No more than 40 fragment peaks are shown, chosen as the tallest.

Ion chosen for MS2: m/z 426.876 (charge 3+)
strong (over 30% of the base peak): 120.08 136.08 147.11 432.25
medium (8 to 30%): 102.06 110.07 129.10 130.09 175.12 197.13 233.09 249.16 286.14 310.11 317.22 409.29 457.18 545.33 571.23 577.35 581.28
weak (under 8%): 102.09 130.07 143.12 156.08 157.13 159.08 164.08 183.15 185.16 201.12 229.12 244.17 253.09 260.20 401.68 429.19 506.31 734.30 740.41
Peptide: HN(deam)GFNYIDGLK
P(correct): 98%
Modified residues: deamidation on N2; Chemical formula: C58H83N15O18; Explained intensity: 71%; Cleavages seen: 9 of 10; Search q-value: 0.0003; Protein's organism: Caenorhabditis elegans; Precursor neutral mass: 1277.606 Da; Order not shown by the fragments: H1-N2
Annotated peaks: 147.11 [y1], 260.20 [y2], 317.22 [y3], 432.25 [y4], 545.33 [y5], 253.09 [b2], 310.11 [b3], 457.18 [b4], 571.23 [b5], 734.30 [b6], 129.10 [y1-H2O], 130.09 [y1-NH3], 429.19 [a4], 201.12 [internal ID-CO], 229.12 [internal ID], 286.14 [internal IDG], 110.07 [imm H], 120.08 [imm F], 136.08 [imm Y]

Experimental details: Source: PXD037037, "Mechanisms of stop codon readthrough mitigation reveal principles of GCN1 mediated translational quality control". Species listed for the study: Caenorhabditis elegans and Homo sapiens. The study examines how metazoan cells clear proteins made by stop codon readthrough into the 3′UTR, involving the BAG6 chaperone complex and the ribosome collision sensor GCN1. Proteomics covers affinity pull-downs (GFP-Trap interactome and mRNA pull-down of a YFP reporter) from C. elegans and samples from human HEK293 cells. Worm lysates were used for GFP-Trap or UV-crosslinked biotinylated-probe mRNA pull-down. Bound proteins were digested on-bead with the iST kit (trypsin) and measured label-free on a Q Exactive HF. Proteins were proteolysed with trypsin. Instrument: Q Exactive HF; fragmentation: HCD.